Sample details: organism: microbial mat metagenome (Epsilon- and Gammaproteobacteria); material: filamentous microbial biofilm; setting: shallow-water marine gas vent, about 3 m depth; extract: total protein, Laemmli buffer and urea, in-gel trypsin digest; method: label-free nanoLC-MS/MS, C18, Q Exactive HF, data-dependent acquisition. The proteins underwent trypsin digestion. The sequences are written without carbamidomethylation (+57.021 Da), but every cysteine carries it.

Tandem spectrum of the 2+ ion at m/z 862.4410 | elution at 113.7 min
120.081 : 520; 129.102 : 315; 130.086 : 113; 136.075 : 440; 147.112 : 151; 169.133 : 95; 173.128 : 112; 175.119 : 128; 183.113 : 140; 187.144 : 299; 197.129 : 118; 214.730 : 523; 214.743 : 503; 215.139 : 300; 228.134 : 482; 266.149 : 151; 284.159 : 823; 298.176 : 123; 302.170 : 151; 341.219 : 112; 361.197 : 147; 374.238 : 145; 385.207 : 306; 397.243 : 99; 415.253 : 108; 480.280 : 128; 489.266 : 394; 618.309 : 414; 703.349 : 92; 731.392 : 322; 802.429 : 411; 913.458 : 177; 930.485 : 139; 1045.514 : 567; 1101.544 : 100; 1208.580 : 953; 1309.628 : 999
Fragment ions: 129.102 (y1-H2O+), 130.086 (y1-NH3+), 136.075 (Imm-Y), 147.112 (y1+), 173.128 (a2+), 183.113 (b2-H2O+), 187.144 (int(TL-CO)), 197.129 (int(TL-H2O)), 215.139 (int(TL)), 228.134 (int(NI)), 284.159 (b3-H2O+), 302.170 (b3+), 374.238 (y3+), 397.243 (b4-H2O+), 415.253 (b4+), 489.266 (y4+), 618.309 (y5+), 703.349 (y12-NH3++), 731.392 (y6+), 802.429 (y7+), 913.458 (y8-NH3+), 930.485 (y8+), 1045.514 (y9+), 1208.580 (y10+), 1309.628 (y11+)
Peptide: LSTLTYDQALEDNIK, 0.99
Molecular formula: C75H122N18O28 | Intensity explained: 74% | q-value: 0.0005 | Measured neutral mass: 1722.867 Da | Stretches of unproven order: L1-T3, N13-I14